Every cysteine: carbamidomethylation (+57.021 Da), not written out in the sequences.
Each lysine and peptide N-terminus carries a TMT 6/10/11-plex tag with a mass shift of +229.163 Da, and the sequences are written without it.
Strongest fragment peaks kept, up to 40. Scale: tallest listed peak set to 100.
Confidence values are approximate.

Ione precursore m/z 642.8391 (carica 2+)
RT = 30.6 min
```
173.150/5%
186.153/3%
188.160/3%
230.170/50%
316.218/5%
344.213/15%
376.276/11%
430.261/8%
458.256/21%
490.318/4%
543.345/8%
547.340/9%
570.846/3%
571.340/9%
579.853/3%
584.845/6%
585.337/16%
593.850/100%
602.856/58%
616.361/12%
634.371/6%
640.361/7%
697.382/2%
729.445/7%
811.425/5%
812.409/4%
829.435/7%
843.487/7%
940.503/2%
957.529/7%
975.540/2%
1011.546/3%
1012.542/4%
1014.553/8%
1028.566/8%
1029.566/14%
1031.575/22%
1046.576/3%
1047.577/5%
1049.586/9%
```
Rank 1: NNIS[Phospho]GNK
Chance of being right: 0.99
PTMs: phosphorylation on S4
Formula: C45[13C]8H92N13[15N]2O19P
Calculated monoisotopic mass: 1283.6641 Da
Explained intensity: 58%
Bond coverage: 6 of 6
Peak labels: 593.85 -> precursor-H3PO4²⁺ | 230.17 -> intact tag | 458.26 -> b2 | 344.21 -> b1 | 616.36 -> y4-H3PO4 | 376.28 -> y1 | 547.34 -> y3 | 571.34 -> b3 | 543.35 -> a3 | 430.26 -> a2 | 640.36 -> b4-H3PO4 | 729.45 -> y5-H3PO4 | 843.49 -> y6-H3PO4 | 811.43 -> b6-H3PO4 | 316.22 -> a1 | 490.32 -> y2 | 697.38 -> b5-H3PO4

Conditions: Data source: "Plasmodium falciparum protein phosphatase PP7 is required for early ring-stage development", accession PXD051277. Sample source (organism): Plasmodium falciparum 3D7. Digestion of the proteins employed trypsin. Measured on Orbitrap Eclipse (HCD).